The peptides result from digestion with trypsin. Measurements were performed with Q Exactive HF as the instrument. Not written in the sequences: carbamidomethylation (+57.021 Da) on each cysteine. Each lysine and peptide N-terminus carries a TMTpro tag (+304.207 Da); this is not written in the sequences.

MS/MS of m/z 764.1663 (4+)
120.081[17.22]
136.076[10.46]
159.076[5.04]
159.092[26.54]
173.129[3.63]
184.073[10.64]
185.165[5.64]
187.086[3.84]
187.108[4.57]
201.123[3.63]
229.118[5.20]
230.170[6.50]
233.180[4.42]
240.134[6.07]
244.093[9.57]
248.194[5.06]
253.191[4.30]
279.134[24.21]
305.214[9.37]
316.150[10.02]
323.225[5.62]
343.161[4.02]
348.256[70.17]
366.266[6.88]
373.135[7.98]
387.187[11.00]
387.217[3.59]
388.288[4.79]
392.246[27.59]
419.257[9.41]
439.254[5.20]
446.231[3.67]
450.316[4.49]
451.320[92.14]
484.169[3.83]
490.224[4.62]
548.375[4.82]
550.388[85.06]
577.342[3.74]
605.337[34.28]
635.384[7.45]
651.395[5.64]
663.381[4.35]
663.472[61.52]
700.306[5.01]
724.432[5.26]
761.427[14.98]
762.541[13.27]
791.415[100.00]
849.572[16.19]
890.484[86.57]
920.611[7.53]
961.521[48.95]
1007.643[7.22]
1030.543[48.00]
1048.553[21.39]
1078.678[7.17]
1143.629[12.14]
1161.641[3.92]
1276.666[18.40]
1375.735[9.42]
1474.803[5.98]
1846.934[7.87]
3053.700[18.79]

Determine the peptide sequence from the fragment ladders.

The 4+ precursor at m/z 764.1663 corresponds to a neutral mass of 3052.636 Da.

The y series is read from the C-terminus and starts from water plus a proton (19.018):
y1 451.320: +432.302 = K(+304.21)
y2 550.388: +99.068 = V
y3 663.472: +113.084 = L/I
y4 762.541: +99.069 = V
y5 849.572: +87.031 = S
y6 920.611: +71.039 = A
y7 1007.643: +87.032 = S
y8 1078.678: +71.035 = A
End of the y ladder to MH+: 1974.97 = residues left unassigned

b ladder, starting at 1.007 for a proton, read from the N-terminus:
b1 419.257: +418.250 = N with the terminal +304.21
b2 605.337: +186.080 = W
b3 791.415: +186.078 = W
b4 890.484: +99.069 = V
b5 961.521: +71.037 = A
b6 1048.553: +87.032 = S
b7 1161.641: +113.088 = L/I
b8 1276.666: +115.025 = D
b9 1375.735: +99.069 = V
b10 1474.803: +99.068 = V
b ion 1846.934: +372.131 = residues left unassigned

From b 1846.934, y 1078.678 and the neutral mass: 129.04 = E

Putting the steps together: NWWVASLDVV{372.131}EASASVLVK. This is not a full sequence. Leu and Ile weigh the same, so both are written L.

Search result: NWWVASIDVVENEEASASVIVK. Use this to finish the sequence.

Gap 372.131 -> ENE (372.128)
Peptide mass: 3052.637 Da (calculated).

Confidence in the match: secure
Fragment matches: y1 = 451.32; y2 = 550.39; y3 = 663.47; y4 = 762.54; y5 = 849.57; y6 = 920.61; y7 = 1007.64; y8 = 1078.68; b1 = 419.26; b2 = 605.34; b3 = 791.42; b4 = 890.48; b5 = 961.52; b6 = 1048.55; b7 = 1161.64; b8 = 1276.67; b9 = 1375.74; b10 = 1474.80; b13 = 1846.93; b6-H2O = 1030.54; b7-H2O = 1143.63; a2 = 577.34; int(AS) = 159.08; int(SI-CO) = 173.13; int(SV) = 187.11; int(SI) = 201.12; int(ID) = 229.12; int(EN) = 244.09; int(SID) = 316.15; int(VEN) = 343.16; int(ENE) = 373.14; int(ASID) = 387.19; immonium W = 159.09; whole tag = 305.21